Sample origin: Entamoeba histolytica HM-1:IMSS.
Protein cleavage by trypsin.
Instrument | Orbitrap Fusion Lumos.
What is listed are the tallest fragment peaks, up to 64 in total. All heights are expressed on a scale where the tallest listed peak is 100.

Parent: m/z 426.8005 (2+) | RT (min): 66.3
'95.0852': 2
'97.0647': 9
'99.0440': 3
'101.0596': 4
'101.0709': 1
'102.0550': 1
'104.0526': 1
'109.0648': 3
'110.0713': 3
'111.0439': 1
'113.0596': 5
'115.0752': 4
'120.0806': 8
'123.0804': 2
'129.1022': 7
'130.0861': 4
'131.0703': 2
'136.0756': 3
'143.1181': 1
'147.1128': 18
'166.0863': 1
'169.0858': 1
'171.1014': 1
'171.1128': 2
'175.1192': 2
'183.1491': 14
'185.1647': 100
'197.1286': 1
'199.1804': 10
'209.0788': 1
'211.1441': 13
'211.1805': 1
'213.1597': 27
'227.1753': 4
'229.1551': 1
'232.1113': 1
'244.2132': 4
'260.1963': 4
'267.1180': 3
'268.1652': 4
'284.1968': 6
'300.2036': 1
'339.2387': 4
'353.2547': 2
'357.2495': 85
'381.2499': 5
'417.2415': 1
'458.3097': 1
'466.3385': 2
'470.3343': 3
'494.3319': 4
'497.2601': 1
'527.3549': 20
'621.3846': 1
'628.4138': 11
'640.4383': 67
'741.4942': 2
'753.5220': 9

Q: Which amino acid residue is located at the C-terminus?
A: Lysine, i.e. K.

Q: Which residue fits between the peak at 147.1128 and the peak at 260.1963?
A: For a gap of 113.0835, the match is leucine or isoleucine (L/I), with residue mass 113.0841.

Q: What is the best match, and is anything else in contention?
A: VILGIPIK (0.99)

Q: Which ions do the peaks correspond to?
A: 129.1022 [y1-H2O+]; 130.0861 [y1-NH3+]; 143.1181 [int. LG-CO]; 147.1128 [y1+]; 171.1128 [int. LG]; 183.1491 [int. IP-CO]; 185.1647 [a2+]; 199.1804 [int. IL-CO]; 211.1441 [int. IP]; 213.1597 [b2+]; 227.1753 [int. IL]; 260.1963 [y2+]; 268.1652 [int. GIP]; 284.1968 [int. ILG]; 339.2387 [y3-H2O+]; 357.2495 [y3+]; 381.2499 [int. LGIP]; 470.3343 [y4+]; 527.3549 [y5+]; 640.4383 [y6+]; 753.5220 [y7+]

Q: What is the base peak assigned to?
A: That's a2+ at m/z 185.1647, in other words the first 2 residues (VI), charge 1+, minus CO.

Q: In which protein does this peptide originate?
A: Uncharacterized protein (EHI_008120, C4LYE6), residues 93 to 100.